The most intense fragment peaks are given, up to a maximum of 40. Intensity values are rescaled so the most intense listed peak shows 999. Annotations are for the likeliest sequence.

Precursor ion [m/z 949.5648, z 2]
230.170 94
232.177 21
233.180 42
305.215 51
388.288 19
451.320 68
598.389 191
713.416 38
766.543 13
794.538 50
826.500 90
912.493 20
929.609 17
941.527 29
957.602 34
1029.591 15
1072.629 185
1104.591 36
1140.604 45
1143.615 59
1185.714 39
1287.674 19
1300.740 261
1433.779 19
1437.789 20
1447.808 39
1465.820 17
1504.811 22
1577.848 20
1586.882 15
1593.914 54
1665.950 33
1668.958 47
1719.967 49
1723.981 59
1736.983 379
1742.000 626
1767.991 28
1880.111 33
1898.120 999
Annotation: {"y1": 451.32, "y2": 598.39, "y3": 713.42, "y4": 826.50, "y5": 941.53, "y6": 1104.59, "b2": 794.54, "b3": 957.60, "b4": 1072.63, "b5": 1185.71, "b6": 1300.74, "b7": 1447.81, "a2": 766.54, "a3": 929.61, "precursor": 1898.12, "cleaved tag": 305.22}
Candidate peptides: {"[TMTpro]-GK[TMTpro]YDLDFK[TMTpro]": "99%"}
Mods: a TMTpro tag on the N-terminus, a TMTpro tag on K2 and a TMTpro tag on K8 | Molecular formula: C70[13C]21H143N13[15N]6O23 | Calculated monoisotopic mass: 1897.1131 Da | Mass error: +1.0 ppm | Intensity explained: 55% | Bonds covered: 6 of 7 | Neutral mass: 1897.115 Da

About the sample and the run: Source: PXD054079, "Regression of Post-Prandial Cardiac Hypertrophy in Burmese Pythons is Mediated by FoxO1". Taxonomy: Python bivittatus. Experimental condition: material: heart ventricle tissue; mixed: pooled feeding timepoints (TMT multiplex). Proteolysis was carried out with trypsin. Mass spectrometer used: Q Exactive HF-X. Charge deconvolution was applied to those fragments whose charge was readable.